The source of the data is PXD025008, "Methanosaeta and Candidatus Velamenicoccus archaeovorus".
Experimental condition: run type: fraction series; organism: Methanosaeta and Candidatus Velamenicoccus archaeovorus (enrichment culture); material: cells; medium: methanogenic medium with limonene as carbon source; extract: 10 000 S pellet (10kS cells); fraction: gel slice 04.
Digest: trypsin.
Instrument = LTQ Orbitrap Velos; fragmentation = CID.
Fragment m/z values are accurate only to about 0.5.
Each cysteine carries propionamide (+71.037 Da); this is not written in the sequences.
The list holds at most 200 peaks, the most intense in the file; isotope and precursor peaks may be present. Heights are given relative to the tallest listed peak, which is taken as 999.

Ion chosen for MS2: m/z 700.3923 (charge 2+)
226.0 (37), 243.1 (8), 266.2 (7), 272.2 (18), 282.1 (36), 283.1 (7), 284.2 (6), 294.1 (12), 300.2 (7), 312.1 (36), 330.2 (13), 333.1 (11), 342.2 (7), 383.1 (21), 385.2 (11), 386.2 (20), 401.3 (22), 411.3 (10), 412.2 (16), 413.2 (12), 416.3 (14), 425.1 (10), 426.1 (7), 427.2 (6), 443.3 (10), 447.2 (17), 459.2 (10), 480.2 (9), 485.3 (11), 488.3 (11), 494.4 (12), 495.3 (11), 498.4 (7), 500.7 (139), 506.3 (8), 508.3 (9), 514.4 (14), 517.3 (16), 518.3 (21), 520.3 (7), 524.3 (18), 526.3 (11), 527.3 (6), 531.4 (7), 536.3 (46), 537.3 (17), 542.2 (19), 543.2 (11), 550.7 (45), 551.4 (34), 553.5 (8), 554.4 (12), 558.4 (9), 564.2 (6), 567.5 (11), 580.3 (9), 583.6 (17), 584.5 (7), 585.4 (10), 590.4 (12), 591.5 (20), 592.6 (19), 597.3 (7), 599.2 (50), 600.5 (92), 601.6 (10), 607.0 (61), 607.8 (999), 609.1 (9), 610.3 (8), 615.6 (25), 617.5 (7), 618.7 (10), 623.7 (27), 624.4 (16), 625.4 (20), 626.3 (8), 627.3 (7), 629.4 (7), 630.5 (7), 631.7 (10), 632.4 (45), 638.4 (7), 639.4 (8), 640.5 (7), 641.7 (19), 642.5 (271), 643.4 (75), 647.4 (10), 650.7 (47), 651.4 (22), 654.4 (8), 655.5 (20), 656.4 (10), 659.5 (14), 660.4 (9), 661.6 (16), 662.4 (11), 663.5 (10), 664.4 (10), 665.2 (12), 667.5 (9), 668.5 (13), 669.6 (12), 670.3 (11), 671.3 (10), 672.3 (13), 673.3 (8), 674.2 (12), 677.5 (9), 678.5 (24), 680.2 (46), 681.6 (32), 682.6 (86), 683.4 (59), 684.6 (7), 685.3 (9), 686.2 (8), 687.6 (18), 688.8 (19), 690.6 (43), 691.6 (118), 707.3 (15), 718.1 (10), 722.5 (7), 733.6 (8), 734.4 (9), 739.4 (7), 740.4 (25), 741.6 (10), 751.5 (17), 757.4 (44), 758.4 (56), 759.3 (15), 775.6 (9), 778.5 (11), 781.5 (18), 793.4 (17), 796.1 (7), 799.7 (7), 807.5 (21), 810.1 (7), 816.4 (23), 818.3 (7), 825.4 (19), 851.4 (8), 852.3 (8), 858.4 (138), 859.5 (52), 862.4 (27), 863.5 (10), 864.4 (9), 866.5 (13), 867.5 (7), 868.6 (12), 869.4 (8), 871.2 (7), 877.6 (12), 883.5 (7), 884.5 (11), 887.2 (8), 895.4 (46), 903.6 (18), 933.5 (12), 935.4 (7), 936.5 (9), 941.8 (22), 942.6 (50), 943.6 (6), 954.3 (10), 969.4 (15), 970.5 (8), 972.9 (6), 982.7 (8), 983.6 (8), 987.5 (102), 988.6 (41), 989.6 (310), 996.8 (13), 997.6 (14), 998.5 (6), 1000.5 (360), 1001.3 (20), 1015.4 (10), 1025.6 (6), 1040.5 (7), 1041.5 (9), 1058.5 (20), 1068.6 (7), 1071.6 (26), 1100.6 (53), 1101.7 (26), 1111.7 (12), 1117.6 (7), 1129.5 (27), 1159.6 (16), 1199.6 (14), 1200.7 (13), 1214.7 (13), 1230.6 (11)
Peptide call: VTVLETDPELKR [very high, 99%]
Modifications: none
Molecular formula: C61H106N16O21
Precursor mass error: -1.3 ppm
Explained intensity: 19%
Bonds covered: 6 of 11
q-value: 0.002
Observed mass: 1398.770 Da
Order not shown by the fragments: V1-T2, P8-R12
Matched peaks: 642.5 is y5, 757.4 is y6, 858.4 is y7, 987.5 is y8, 1100.6 is y9, 600.5 is y10 2+, 643.4 is b6, 758.4 is b7, 691.6 is precursor-H2O 2+, 759.3 is b7 M+1, 859.5 is y7 M+1, 988.6 is y8 M+1, 1101.7 is y9 M+1